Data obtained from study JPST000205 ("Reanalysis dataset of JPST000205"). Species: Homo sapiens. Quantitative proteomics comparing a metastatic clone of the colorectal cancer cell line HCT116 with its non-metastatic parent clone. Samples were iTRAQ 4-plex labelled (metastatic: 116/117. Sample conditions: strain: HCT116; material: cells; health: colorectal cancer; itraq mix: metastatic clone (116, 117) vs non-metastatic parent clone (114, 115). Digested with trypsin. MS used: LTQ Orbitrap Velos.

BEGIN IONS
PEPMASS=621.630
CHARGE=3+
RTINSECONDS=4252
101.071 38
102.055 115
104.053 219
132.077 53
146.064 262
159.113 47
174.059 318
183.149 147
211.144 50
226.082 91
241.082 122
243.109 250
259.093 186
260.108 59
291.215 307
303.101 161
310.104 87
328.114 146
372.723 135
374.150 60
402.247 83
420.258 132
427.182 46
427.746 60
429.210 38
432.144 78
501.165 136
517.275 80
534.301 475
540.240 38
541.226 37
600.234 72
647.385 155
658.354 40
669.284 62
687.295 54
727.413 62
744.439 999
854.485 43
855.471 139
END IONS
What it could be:
  (ac)-MEESVNQMQPLNEK(itraq4) (secure, 99%)
PTMs: acetylation on the N-terminus and an iTRAQ 4-plex tag on K14; Theoretical neutral mass: 1861.8672 Da; Taxon: Homo sapiens; Precursor neutral mass: 1861.868 Da
Fragment matches: 101.07 -> immonium Q; 102.06 -> immonium E; 104.05 -> immonium M; 146.06 -> a1; 174.06 -> b1; 183.15 -> internal PL-CO; 211.14 -> internal PL; 241.08 -> internal EE-H2O; 243.11 -> internal NQ; 259.09 -> internal EE; 260.11 -> internal QM; 291.22 -> y1; 303.10 -> b2; 372.72 -> y5(2+); 374.15 -> internal NQM; 402.25 -> y2-H2O; 420.26 -> y2; 427.75 -> y6-H2O(2+); 429.21 -> internal SVNQ; 432.14 -> b3; 501.17 -> b4-H2O; 517.28 -> y3-NH3; 534.30 -> y3; 600.23 -> b5-H2O; 647.39 -> y4; 727.41 -> y5-NH3; 744.44 -> y5; 854.49 -> y6-H2O; 855.47 -> y6-NH3